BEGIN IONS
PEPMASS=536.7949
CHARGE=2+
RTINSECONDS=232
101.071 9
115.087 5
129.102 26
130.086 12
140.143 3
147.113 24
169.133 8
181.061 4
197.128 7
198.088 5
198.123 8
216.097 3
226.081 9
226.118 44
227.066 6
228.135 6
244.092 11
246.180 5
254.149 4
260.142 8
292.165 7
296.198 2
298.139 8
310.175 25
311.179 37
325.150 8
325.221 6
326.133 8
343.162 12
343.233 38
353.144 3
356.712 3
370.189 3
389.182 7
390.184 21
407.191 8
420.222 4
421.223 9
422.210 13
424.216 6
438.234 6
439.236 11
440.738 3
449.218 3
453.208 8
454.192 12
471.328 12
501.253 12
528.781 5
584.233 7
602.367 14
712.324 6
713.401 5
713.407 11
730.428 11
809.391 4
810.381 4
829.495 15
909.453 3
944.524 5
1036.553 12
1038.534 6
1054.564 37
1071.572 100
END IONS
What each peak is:
101.07: a1
129.10: y1-H2O
130.09: y1-NH3
147.11: y1
216.10: a2
226.08: b2-H2O
227.07: b2-NH3
244.09: b2
246.18: y2
325.15: b3-H2O
325.22: y3-H2O
326.13: b3-NH3
343.16: b3
343.23: y3
453.21: b4-H2O
454.19: b4-NH3
471.33: y4
602.37: y5
713.40: y6-NH3
730.43: y6
809.39: b7-H2O
810.38: b7-NH3
829.50: y7
909.45: b8-NH3
944.52: y8
Peptide matches:
* QDVQMKPVK - confident, 99%
Chemical formula: C46H81N13O14S
Theoretical neutral mass: 1071.5747 Da
Backbone bonds with an ion: 8 of 8
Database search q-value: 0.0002
Observed mass: 1071.575 Da
Order taken from the database: none

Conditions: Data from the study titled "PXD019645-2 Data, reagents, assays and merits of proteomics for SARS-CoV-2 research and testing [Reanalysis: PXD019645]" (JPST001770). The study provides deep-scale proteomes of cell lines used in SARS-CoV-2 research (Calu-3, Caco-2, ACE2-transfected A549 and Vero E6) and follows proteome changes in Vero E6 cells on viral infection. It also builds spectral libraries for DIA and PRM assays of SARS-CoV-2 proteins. enzyme=trypsin. For these measurements the instrument was Orbitrap Fusion Lumos.